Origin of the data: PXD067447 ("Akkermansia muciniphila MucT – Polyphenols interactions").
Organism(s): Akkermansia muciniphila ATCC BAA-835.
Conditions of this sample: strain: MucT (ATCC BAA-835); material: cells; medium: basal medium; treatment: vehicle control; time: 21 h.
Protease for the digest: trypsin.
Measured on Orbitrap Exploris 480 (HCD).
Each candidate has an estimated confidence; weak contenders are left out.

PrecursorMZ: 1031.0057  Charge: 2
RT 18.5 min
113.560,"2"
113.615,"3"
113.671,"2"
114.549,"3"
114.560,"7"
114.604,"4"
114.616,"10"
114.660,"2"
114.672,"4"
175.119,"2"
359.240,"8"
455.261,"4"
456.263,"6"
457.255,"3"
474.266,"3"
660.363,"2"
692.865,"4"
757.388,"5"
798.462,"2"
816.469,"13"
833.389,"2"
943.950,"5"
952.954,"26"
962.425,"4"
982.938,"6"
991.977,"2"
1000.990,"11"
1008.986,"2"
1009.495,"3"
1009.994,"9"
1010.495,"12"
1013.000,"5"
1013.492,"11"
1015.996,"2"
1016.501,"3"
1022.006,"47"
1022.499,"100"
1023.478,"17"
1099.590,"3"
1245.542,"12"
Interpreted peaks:
  175.119 y1
  359.240 y3
  456.263 y4-H2O
  474.266 y4
  692.865 y12^2+
  757.388 y13^2+
  798.462 y7-H2O
  816.469 y7
  833.389 b7
  943.950 b17^2+
  962.425 b8
  1022.006 parent-H2O^2+
  1022.499 parent-NH3^2+
  1099.590 y10
  1245.542 b11
Possible sequences:
- MTVSEEREPADVSRDLAR (prob. 90%)
Molecular formula: C83H141N27O32S
Calculated mass: 2059.9957 Da
Mass error: +0.6 ppm
Bond coverage: 8 of 17
Source protein: Adenylate kinase (adk, B2UQN1)
Taxon: Akkermansia muciniphila